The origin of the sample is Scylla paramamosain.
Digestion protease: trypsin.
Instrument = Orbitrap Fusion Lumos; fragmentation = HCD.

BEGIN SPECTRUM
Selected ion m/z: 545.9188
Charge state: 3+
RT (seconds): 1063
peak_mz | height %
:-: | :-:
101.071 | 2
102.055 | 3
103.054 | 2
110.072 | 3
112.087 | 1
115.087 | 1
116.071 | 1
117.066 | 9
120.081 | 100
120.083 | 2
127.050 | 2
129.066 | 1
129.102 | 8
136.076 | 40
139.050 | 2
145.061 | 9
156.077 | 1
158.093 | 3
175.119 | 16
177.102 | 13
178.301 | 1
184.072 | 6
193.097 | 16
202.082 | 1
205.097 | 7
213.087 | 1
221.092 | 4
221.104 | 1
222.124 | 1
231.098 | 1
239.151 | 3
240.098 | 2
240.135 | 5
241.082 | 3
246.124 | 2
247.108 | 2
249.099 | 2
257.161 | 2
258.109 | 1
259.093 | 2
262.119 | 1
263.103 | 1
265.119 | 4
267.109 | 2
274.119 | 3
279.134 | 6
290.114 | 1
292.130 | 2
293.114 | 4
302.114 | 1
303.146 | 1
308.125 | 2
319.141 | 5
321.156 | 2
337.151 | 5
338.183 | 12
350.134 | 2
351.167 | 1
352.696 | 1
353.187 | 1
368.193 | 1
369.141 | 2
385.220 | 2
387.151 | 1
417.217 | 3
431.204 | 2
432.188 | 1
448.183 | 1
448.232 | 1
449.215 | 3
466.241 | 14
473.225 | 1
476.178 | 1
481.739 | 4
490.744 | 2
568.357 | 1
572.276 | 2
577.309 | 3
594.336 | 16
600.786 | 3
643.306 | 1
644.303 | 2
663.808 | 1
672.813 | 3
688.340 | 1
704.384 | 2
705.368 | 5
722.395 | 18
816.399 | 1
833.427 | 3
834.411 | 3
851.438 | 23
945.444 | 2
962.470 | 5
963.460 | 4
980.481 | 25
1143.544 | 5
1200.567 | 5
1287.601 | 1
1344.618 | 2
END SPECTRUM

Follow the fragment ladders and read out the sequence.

A precursor at m/z 545.9188 with charge 3+ means a neutral mass of 1634.735 Da.

Start at 19.018 (water plus a proton) and follow the y series from the C-terminus:
y1 175.119: +156.101 = R
y2 338.183: +163.064 = Y
y3 466.241: +128.058 = Q
y4 594.336: +128.095 = K
y5 722.395: +128.059 = Q
y6 851.438: +129.043 = E
y7 980.481: +129.043 = E
y8 1143.544: +163.063 = Y
y9 1200.567: +57.023 = G
y10 1287.601: +87.034 = S
y11 1344.618: +57.017 = G
How far from the last y ion to MH+? 291.12 = a mass that would fit Q + Y

b series, reading in from the N-terminus, initial value a proton (1.007):
b2 145.061: +144.054 = a mass that would fit G + S
b3 292.130: +147.069 = F

That gives (144.054 Da)FGSGYEEQKQYR; these steps do not settle the rest.

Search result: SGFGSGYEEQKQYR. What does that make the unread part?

The gap of 144.054 is SG, calculated 144.053.
Whole peptide: calculated 1634.732 Da, measured 1634.735.

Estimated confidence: almost certain, 99%
Interpreted peaks:
* 120.081 = imm(F)
* 136.076 = imm(Y)
* 980.481 = y7
* 851.438 = y6
* 722.395 = y5
* 594.336 = y4
* 193.097 = internal GY-CO
* 175.119 = y1
* 466.241 = y3
* 177.102 = internal GF-CO
* 338.183 = y2
* 117.066 = a2
* 145.061 = b2
* 205.097 = internal GF
* 184.072 = internal GSG-H2O
* 962.470 = y7-H2O
* 705.368 = y5-NH3
* 1200.567 = y9
* 1143.544 = y8
* 221.092 = internal GY
* 963.460 = y7-NH3
* 293.114 = internal YE
* 481.739 = y7-H2O^2
* 265.119 = internal YE-CO
* 834.411 = y6-NH3
* 449.215 = y3-NH3
* 158.093 = y1-NH3
* 833.427 = y6-H2O
* 274.119 = b3-H2O
* 241.082 = internal EE-H2O
* 577.309 = y4-NH3
* 102.055 = imm(E)
* 600.786 = y9^2
* 417.217 = y6-H2O^2
* 672.813 = y11^2
* 292.130 = b3
* 572.276 = y8^2
* 321.156 = y2-NH3
* 644.303 = y10^2
* 127.050 = b2-H2O
* 308.125 = internal SGY
* 101.071 = imm(Q)
* 490.744 = y7^2
* 1344.618 = y11
* 259.093 = internal EE
* 257.161 = internal QK
* 350.134 = internal GYE
* 240.098 = internal EQ-H2O
* 385.220 = internal QKQ
* 369.141 = internal EEQ-H2O
* 112.087 = imm(R-NH3)
* 262.119 = internal GFG
* 448.232 = y3-H2O
* 290.114 = internal SGY-H2O
* 353.187 = y5-NH3^2
* 258.109 = internal EQ
* 231.098 = internal EE-CO
* 202.082 = internal GSG
* 1287.601 = y10
* 663.808 = y11-H2O^2
* 387.151 = internal EEQ